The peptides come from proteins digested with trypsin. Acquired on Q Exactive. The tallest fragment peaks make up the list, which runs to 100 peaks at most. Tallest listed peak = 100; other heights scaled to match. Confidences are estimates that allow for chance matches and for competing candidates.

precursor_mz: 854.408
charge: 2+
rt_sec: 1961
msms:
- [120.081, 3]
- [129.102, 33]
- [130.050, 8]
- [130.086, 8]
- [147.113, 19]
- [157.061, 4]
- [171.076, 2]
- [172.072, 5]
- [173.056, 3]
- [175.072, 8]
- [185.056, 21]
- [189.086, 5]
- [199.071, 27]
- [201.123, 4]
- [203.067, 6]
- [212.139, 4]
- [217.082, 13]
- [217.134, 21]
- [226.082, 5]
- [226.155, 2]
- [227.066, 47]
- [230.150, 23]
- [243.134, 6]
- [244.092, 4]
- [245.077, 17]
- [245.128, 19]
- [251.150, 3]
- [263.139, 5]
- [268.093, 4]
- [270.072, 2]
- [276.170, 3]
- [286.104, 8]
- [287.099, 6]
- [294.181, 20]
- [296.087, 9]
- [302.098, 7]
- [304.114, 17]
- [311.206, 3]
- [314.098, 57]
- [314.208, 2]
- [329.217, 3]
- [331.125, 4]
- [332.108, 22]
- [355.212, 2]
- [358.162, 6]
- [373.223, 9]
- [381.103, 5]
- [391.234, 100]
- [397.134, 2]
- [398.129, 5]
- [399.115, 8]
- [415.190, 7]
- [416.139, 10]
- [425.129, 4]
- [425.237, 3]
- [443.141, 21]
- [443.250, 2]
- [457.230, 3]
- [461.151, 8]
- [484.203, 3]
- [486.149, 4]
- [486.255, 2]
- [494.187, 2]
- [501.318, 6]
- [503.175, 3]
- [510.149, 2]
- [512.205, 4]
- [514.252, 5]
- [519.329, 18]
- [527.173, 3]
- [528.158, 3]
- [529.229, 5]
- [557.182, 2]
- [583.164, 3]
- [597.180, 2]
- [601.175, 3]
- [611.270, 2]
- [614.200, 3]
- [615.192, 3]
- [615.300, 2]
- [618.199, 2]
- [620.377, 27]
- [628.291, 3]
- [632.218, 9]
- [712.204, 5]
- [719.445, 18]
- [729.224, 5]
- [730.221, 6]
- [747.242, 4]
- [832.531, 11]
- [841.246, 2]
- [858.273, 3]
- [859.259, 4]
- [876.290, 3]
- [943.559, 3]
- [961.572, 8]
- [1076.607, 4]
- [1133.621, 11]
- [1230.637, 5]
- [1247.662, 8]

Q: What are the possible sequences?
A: [Acetyl]-SDSENGDELVTKPFK
Confidence: high
Close rivals: none

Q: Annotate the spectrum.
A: 120.081 -> imm(F), 129.102 -> y1-H2O, 130.050 -> b1, 130.086 -> y1-NH3, 147.113 -> y1, 172.072 -> int(NG), 173.056 -> int(GD), 175.072 -> int(DS-CO), 185.056 -> int(DS-H2O), 201.123 -> int(VT), 203.067 -> int(DS), 212.139 -> int(TK-H2O), 217.082 -> a2, 217.134 -> int(PF-CO), 226.082 -> int(EN-H2O), 226.155 -> int(KP), 227.066 -> b2-H2O, 230.150 -> int(TK), 243.134 -> int(EL), 244.092 -> int(EN), 245.077 -> b2, 245.128 -> int(PF), 276.170 -> y2-H2O, 287.099 -> int(NGD), 294.181 -> y2, 302.098 -> int(GDE), 304.114 -> a3, 311.206 -> int(VTK-H2O), 314.098 -> b3-H2O, 314.208 -> int(LVT), 329.217 -> int(VTK), 331.125 -> int(SEN), 332.108 -> b3, 358.162 -> int(DEL), 373.223 -> y3-H2O, 391.234 -> y3, 416.139 -> int(ENGD), 443.141 -> b4-H2O, 443.250 -> int(ELVT), 457.230 -> int(DELV), 461.151 -> b4, 501.318 -> y4-H2O, 519.329 -> y4, 557.182 -> b5-H2O, 614.200 -> b6-H2O, 615.192 -> b6-NH3, 620.377 -> y5, 632.218 -> b6, 719.445 -> y6, 730.221 -> b7-NH3, 747.242 -> b7, 832.531 -> y7, 858.273 -> b8-H2O, 859.259 -> b8-NH3, 876.290 -> b8, 943.559 -> y8-H2O, 961.572 -> y8, 1076.607 -> y9, 1133.621 -> y10, 1230.637 -> y11-NH3, 1247.662 -> y11

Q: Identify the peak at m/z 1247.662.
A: The peak at m/z 1247.662 is y11: the last 11 residues (NGDELVTKPFK), charge 1+.